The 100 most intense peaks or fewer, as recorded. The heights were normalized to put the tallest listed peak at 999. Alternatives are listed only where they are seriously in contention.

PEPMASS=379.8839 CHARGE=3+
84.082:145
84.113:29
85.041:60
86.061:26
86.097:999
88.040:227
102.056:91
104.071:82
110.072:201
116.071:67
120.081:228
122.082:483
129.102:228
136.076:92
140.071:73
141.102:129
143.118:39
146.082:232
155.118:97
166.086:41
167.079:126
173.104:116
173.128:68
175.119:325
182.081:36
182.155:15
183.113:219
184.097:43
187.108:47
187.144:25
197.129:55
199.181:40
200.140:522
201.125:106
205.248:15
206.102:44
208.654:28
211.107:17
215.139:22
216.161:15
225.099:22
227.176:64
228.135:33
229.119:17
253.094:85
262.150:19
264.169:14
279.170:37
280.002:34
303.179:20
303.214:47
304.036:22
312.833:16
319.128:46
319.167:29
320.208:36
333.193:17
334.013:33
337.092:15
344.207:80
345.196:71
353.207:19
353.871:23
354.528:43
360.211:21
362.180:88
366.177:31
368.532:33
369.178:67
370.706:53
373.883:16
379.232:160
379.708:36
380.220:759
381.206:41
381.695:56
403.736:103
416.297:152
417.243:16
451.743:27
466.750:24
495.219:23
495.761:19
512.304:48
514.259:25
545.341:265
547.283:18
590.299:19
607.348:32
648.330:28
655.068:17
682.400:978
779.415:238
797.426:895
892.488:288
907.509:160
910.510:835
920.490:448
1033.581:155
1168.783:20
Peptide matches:
1) NIIDHELKR (99%)
Mods: none
Formula: C49H84N16O15
Precursor error: -0.3 ppm
Intensity explained: 52%
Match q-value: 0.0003
Taxon: Homo sapiens
Precursor neutral mass: 1136.630 Da
Assignments: 175.12 y1 | 303.21 y2 | 416.30 y3 | 208.65 y3(2+) | 545.34 y4 | 682.40 y5 | 797.43 y6 | 910.51 y7 | 512.30 y8(2+) | 228.14 b2 | 264.17 y4-H2O(2+) | 333.19 y5-NH3(2+) | 779.42 y6-H2O | 211.11 b2-NH3 | 200.14 a2 | 373.88 precursor-H2O(3+) | 199.18 int II-CO | 201.13 int ID-CO | 225.10 int DH-CO | 227.18 int II | 229.12 int ID | 253.09 int DH | 366.18 int IDH | 495.22 int IDHE | 84.08 imm(K-NH3) | 86.10 imm(L/I) | 88.04 imm(D) | 102.06 imm(E) | 110.07 imm(H)

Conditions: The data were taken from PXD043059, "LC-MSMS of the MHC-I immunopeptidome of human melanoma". Sample source (organism): Homo sapiens. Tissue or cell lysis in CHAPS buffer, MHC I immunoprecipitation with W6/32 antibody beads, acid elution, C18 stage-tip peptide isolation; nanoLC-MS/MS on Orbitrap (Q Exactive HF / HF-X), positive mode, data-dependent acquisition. Sample conditions: extract: MHC class I immunoprecipitated peptides. Data were acquired on peptides that had not been treated with a protease.